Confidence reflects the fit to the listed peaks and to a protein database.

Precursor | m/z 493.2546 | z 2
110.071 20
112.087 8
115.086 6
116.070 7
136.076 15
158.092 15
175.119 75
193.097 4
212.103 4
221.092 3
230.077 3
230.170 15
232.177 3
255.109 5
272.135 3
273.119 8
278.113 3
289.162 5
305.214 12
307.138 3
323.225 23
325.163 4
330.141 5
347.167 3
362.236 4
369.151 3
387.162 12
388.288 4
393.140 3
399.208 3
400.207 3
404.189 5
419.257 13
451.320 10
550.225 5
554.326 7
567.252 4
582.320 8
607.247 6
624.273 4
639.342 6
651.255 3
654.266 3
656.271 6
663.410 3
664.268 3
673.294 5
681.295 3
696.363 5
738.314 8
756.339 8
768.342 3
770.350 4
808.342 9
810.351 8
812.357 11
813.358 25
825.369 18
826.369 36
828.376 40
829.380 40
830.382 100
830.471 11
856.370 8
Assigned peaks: 112.09 = imm R-NH3 | 136.08 = imm Y | 158.09 = y1-NH3 | 175.12 = y1 | 230.08 = internal-GGD | 272.14 = y2-H2O | 273.12 = y2-NH3 | 278.11 = internal-GYG | 305.21 = cleaved tag | 330.14 = y3-NH3 | 347.17 = y3 | 362.24 = b1 | 387.16 = y4-NH3 | 393.14 = internal-YGGD | 404.19 = y4 | 419.26 = b2 | 550.23 = y5-NH3 | 554.33 = a3 | 567.25 = y5 | 582.32 = b3 | 607.25 = y6-NH3 | 624.27 = y6 | 639.34 = b4 | 696.36 = b5
Ranked matches: {"[+304.2071]-GGYGGDR": 0.99}
Calculated monoisotopic mass: 984.4949 Da | Explained intensity: 33%

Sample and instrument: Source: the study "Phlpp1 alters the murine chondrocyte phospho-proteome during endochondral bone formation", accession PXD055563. Derived from Mus musculus. Conditions of this sample: material: chondrocytes; extract: total protein (unenriched); fraction: 05. Enzyme: trypsin. Run on Orbitrap Fusion Lumos.